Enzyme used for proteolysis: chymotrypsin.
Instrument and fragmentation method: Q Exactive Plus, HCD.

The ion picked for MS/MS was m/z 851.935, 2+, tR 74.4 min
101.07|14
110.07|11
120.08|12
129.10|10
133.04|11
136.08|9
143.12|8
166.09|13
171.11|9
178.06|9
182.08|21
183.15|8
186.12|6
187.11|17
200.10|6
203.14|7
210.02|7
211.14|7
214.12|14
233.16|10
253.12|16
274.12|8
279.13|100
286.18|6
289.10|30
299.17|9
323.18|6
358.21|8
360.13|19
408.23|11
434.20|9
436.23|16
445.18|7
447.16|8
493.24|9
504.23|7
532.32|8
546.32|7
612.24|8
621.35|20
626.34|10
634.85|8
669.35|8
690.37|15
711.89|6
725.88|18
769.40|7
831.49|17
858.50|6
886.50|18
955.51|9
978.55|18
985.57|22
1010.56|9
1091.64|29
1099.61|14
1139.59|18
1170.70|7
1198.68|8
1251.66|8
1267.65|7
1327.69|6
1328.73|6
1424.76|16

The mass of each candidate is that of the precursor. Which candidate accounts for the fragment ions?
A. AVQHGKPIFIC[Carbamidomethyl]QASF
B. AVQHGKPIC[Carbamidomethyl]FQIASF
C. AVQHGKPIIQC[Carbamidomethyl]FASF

A
The counts of b and y ions that match are 18 for A, 12 for B and 12 for C.

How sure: secure, 99%
Fragment assignments: y1 = 166.09 | y2 = 253.12 | y5 = 612.24 | y11 = 1267.65 | b2 = 171.11 | b3 = 299.17 | b4 = 436.23 | b5 = 493.24 | b6 = 621.35 | b8 = 831.49 | b9 = 978.55 | b10 = 1091.64 | b10^2 = 546.32 | b11 = 1251.66 | b11^2 = 626.34 | b12^2 = 690.37 | b13^2 = 725.88 | b14^2 = 769.40 | y4-H2O = 434.20 | a2 = 143.12 | a4 = 408.23 | int HGK = 323.18 | int PIF = 358.21 | int C[Carbamidomethyl]QA = 360.13 | int C[Carbamidomethyl]QAS = 447.16 | immonium Q = 101.07 | immonium H = 110.07 | immonium F = 120.08 | immonium C(cam) = 133.04